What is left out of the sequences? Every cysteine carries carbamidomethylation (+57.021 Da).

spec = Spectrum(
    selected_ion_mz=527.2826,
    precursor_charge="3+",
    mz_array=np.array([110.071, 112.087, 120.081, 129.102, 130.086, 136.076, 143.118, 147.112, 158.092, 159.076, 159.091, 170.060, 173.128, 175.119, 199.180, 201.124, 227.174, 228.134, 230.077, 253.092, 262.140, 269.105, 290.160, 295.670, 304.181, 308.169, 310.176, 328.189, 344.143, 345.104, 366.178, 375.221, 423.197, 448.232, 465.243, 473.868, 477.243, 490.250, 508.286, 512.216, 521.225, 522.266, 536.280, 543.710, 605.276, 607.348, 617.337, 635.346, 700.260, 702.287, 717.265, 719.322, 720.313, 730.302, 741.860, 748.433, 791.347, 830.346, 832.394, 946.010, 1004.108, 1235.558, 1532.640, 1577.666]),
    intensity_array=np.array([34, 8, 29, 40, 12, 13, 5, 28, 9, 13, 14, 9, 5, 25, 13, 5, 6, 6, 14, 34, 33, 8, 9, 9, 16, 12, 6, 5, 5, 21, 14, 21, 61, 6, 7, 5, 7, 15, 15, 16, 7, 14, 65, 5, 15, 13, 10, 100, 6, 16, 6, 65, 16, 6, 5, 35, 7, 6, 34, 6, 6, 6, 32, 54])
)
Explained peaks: H immonium = 110.071 | y1-H2O = 129.102 | y1-NH3 = 130.086 | a2 = 143.118 | y1 = 147.112 | y2 = 262.140 | b3-H2O = 290.160 | b3 = 308.169 | internal DDL = 344.143 | internal NDD = 345.104 | internal IHD = 366.178 | y3 = 375.221 | b4 = 423.197 | y4 = 490.250 | a5 = 508.286 | b5 = 536.280 | y5 = 605.276 | y6-NH3 = 702.287 | y6 = 719.322
Proposed peptide: GIHDIIIVNDDLDK
Reliability: fair, 75%
Runners-up: GIHDIIVINDDLDK (speculative, 20%)
These differ by one swap of neighbours.
Observed mass: 1578.826 Da

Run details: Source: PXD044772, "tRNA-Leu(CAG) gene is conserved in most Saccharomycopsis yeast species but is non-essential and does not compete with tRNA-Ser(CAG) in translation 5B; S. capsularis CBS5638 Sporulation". Taxonomy: Saccharomycopsis capsularis. The sample: strain: CBS5638; material: cells; treatment: sporulation; time: 24 days; medium: YM agar. Peptides were produced with trypsin as the protease. Acquired on Q Exactive. Multiply charged fragments may be listed at their singly charged m/z, since the data were charge-deconvoluted.